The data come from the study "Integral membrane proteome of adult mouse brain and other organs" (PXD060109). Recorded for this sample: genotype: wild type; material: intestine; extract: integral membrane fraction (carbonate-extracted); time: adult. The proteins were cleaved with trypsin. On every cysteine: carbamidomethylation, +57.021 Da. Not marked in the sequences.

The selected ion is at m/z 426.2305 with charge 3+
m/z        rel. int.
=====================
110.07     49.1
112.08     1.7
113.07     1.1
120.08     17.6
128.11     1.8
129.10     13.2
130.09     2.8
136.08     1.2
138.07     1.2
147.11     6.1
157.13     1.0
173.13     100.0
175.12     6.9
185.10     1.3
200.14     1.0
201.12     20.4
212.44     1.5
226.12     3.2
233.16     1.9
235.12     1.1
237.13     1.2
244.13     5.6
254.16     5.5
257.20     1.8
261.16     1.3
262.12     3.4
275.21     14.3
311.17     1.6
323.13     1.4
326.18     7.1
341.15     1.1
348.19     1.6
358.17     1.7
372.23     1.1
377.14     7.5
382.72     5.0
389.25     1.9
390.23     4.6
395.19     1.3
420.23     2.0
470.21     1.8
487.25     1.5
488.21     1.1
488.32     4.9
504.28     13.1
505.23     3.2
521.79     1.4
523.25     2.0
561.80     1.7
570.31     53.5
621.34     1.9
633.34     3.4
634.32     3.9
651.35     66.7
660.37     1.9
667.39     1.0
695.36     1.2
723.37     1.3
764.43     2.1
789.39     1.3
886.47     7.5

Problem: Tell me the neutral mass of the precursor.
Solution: Applying (m/z − 1.00728) × 3 yields 1275.670 Da.

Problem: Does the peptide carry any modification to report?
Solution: No, there is none to report.

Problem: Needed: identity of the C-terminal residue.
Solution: The residue is arginine (R).

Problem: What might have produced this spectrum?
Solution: HPRPEGDVTLR [99%]

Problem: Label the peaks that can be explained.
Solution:
110.07,imm H
175.12,y1
235.12,b2
348.19,y9^3+
372.23,y3-NH3
389.25,y3
395.19,b7^2+
420.23,p-H2O^3+
488.32,y4
521.79,y9^2+
561.80,y10-NH3^2+
570.31,y10^2+
660.37,y6
886.47,y8